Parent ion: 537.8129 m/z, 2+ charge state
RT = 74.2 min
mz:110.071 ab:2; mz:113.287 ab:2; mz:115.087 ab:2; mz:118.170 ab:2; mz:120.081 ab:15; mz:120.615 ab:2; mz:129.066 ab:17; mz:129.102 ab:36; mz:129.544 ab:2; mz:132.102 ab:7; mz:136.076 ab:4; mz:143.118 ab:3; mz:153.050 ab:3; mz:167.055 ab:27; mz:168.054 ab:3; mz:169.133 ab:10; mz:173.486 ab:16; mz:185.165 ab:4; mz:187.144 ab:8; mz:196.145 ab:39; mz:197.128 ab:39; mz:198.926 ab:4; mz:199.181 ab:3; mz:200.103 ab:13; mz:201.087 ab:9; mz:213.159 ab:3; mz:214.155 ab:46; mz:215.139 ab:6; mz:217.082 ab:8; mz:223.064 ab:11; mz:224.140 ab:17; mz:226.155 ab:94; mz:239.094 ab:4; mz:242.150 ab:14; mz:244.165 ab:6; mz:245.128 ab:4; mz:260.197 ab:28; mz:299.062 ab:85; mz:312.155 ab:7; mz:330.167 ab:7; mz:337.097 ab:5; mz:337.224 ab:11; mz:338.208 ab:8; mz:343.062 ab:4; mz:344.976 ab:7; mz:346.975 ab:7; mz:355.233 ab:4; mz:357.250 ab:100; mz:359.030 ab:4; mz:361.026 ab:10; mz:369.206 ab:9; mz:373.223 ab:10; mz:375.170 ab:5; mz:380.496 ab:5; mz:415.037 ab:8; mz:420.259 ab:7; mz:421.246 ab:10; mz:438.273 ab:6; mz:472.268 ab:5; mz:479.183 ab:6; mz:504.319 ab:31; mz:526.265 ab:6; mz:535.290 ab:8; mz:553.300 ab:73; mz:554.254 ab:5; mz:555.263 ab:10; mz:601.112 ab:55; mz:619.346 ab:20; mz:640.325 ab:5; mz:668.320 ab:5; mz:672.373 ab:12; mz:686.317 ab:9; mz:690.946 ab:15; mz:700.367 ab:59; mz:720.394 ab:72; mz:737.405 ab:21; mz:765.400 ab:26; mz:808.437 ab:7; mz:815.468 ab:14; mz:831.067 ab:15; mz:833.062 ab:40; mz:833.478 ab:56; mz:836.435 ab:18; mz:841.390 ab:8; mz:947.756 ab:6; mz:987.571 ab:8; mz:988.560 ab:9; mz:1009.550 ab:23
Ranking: {"QILTDFPKL": "99%"}
Theoretical neutral mass: 1073.6121 Da | Intensity explained: 41% | Cleavages seen: 7 of 8 | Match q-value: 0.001 | Protein's organism: Homo sapiens
Explained peaks:
  132.10 y1
  260.20 y2
  357.25 y3
  504.32 y4
  619.35 y5
  720.39 y6
  833.48 y7
  242.15 b2
  355.23 b3
  472.27 b8 2+
  815.47 y7-H2O
  224.14 b2-H2O
  337.22 b3-H2O
  338.21 b3-NH3
  438.27 b4-H2O
  553.30 b5-H2O
  700.37 b6-H2O
  214.16 a2
  312.16 LTD-H2O internal
  330.17 LTD internal
  373.22 FPK internal
  120.08 imm(F)

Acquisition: The specimen is from Homo sapiens. Sample conditions: run type: fraction series; strain: SK-N-MC expressing HLA-A*02:01; material: cells; health: Ewing sarcoma; treatment: untreated; extract: HLA class I peptides (bb7.2 immunoprecipitation); fraction: 8. Protease: none. The measurements were made on Orbitrap Fusion.